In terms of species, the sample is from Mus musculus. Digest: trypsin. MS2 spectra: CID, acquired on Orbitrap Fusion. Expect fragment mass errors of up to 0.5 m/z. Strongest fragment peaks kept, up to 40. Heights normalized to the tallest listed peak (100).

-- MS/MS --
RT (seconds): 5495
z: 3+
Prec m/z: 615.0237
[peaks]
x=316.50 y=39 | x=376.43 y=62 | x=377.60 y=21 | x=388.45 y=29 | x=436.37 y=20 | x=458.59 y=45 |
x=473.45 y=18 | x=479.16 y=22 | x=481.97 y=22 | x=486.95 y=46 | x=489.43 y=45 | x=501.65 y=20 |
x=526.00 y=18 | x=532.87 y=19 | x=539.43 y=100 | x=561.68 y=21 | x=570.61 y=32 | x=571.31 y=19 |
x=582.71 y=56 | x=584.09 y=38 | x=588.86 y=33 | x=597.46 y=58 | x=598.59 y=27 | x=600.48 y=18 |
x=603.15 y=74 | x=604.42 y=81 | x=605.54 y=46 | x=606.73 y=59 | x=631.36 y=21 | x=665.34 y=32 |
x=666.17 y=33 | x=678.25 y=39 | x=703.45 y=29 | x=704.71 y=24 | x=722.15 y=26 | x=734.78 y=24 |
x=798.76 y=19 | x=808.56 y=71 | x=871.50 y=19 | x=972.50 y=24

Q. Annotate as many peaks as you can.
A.
| m/z | ion |
|---|---|
| 376.43 | y1 |
| 489.43 | y2 |
| 604.42 | y3 |
| 703.45 | y4 |
| 458.59 | y6(2+) |
| 972.50 | y7 |
| 486.95 | y7(2+) |
| 665.34 | y8(2+) |
| 722.15 | y9(2+) |
| 481.97 | y9(3+) |
| 871.50 | b6 |
| 436.37 | b6(2+) |
| 678.25 | b11(2+) |
| 734.78 | b12(2+) |
| 377.60 | y1 isotope |

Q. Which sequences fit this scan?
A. VEGDLK(tmt)GPDVDIK(tmt) [high]

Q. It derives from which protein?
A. AHNAK nucleoprotein (Ahnak, E9Q616), residues 2716 to 2728.

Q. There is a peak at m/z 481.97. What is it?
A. m/z 481.97, ion y9(3+), the last 9 residues (LKGPDVDIK), charge 3+.

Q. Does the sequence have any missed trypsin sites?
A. Missed sites: 1, after K6.

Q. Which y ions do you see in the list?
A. y1, y2, y3, y4, y6, y7, y8 and y9.